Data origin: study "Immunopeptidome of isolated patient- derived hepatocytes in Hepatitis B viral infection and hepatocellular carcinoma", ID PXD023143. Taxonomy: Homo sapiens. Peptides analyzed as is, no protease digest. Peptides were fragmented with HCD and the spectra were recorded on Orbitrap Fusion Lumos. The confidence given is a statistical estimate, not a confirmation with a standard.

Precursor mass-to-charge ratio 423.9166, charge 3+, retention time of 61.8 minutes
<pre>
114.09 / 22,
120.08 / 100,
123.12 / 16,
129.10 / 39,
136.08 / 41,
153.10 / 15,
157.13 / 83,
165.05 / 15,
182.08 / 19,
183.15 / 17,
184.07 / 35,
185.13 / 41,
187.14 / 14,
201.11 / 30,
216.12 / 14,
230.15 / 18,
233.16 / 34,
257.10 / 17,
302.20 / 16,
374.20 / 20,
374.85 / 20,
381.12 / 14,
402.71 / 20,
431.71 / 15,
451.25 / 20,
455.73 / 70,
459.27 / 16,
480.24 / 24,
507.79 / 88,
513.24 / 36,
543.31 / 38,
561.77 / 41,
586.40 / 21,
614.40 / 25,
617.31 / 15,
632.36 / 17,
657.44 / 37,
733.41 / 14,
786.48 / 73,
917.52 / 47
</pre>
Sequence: ALAPMEAAKVRI
Match probability: 99%
PTMs: none
Elemental formula: C56H100N16O15S
Error: +0.4 ppm
Explained intensity: 37%
Organism: Homo sapiens
Observed mass: 1268.728 Da
Fragment assignments: y5 586.40; y6 657.44; y7 786.48; y8 917.52; y8++ 459.27; y9++ 507.79; y10++ 543.31; b2 185.13; y1-H2O 114.09; a2 157.13